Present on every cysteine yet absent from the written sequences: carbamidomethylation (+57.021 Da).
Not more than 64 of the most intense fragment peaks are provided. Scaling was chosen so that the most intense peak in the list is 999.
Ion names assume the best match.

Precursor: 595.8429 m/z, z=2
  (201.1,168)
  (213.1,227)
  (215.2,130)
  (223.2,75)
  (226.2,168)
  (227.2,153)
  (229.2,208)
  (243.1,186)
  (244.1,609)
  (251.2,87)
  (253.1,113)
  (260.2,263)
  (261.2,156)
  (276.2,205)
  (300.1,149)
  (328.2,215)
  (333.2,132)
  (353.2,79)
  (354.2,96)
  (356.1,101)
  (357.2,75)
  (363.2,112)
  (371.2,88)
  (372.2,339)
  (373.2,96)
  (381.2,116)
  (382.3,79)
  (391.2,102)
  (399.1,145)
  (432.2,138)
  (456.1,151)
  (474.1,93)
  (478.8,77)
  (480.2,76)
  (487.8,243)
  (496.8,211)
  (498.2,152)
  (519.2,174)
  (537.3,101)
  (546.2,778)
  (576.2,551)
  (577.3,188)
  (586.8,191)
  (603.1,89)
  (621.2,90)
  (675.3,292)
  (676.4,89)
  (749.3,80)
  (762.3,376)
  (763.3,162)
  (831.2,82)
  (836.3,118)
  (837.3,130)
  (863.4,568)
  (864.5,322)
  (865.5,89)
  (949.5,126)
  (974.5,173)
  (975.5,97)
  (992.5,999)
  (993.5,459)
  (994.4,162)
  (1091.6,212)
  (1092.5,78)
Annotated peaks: y2 = 244.1; y3 = 372.2; y4 = 519.2; y5 = 576.2; y6 = 675.3; y7 = 762.3; y8 = 863.4; y8(2+) = 432.2; y9 = 992.5; y9(2+) = 496.8; y10 = 1091.6; y10(2+) = 546.2; b3 = 328.2; y3-18 = 354.2; y9-18 = 974.5; b5-18 = 498.2; a3 = 300.1; p-18(2+) = 586.8; y3 isotope = 373.2; y5 isotope = 577.3; y6 isotope = 676.4; y7 isotope = 763.3; y8 isotope = 864.5; y9-18 isotope = 975.5; y9 isotope = 993.5; y10 isotope = 1092.5
Putative peptide: VVETSVGFKPK
Assignment confidence: almost certain, 99%
Other possibilities: none in contention
Modifications: none
Formula: C55H91N13O16
Theoretical neutral mass: 1189.6707 Da
Mass error: +0.5 ppm
Matched intensity: 61%
Bond coverage: 9 of 10
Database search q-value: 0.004
From protein: Thioredoxin (trxA, P14949)
Taxon: Bacillus subtilis
Measured neutral mass: 1189.671 Da
Stretches of unproven order: P10-K11

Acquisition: Species of origin: Bacillus subtilis subsp. subtilis NCIB 3610 = ATCC 6051 = DSM 10. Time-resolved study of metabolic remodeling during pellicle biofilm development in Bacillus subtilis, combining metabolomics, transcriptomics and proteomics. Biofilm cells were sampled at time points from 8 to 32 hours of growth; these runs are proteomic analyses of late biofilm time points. Experimental condition: strain: NCIB 3610; material: pellicle biofilm cells; time: 28 h. Digest: trypsin. The spectra were recorded with HCD fragmentation. The fragment scans are low resolution (about ±0.5 m/z).